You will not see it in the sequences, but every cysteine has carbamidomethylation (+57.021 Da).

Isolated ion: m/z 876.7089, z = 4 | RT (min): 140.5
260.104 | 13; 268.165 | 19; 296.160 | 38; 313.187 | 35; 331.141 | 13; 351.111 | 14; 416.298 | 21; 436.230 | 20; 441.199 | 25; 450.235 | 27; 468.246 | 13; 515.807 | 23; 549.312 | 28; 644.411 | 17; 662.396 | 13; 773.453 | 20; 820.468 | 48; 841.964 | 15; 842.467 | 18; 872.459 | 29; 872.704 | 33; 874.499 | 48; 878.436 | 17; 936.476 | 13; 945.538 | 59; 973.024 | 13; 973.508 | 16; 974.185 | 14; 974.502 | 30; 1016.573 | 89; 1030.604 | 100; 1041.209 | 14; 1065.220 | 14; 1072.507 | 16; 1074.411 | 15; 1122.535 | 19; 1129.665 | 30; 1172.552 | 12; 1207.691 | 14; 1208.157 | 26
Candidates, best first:
* QALATVNDYNPLMKDFPLDDLLAATELDKIR (confidence 0.90)
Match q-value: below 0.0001
Measured neutral mass: 3502.806 Da
Residues the ladder does not order: Q1-L3, A4-K14, D15-F16, P17-L21, L27-D28, K29-R31
Matched peaks:
260.104 | 13 [?]; 268.165 | 19 [?]; 296.160 | 38 [b3-NH3]; 313.187 | 35 [b3]; 331.141 | 13 [?]; 351.111 | 14 [?]; 416.298 | 21 [y3]; 436.230 | 20 [?]; 441.199 | 25 [internal PLDD]; 450.235 | 27 [?]; 468.246 | 13 [b5-NH3]; 515.807 | 23 [?]; 549.312 | 28 [?]; 644.411 | 17 [y5]; 662.396 | 13 [?]; 773.453 | 20 [y6]; 820.468 | 48 [?]; 841.964 | 15 [y15^2]; 842.467 | 18 [y15^2 13C]; 872.459 | 29 [precursor-NH3^4]; 872.704 | 33 [precursor-NH3^4 13C]; 874.499 | 48 [y7]; 878.436 | 17 [?]; 936.476 | 13 [?]; 945.538 | 59 [y8]; 973.024 | 13 [y17^2]; 973.508 | 16 [?]; 974.185 | 14 [?]; 974.502 | 30 [?]; 1016.573 | 89 [y9]; 1030.604 | 100 [?]; 1041.209 | 14 [?]; 1065.220 | 14 [?]; 1072.507 | 16 [b10-H2O]; 1074.411 | 15 [?]; 1122.535 | 19 [b20-H2O^2]; 1129.665 | 30 [y10]; 1172.552 | 12 [?]; 1207.691 | 14 [?]; 1208.157 | 26 [?]

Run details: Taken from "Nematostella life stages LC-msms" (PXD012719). Organism of origin: Nematostella vectensis. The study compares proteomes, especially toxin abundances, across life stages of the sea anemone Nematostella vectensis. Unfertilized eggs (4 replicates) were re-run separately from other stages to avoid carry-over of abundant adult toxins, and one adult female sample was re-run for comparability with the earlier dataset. Digestion enzyme: trypsin. MS instrument: Q Exactive | fragmentation: HCD.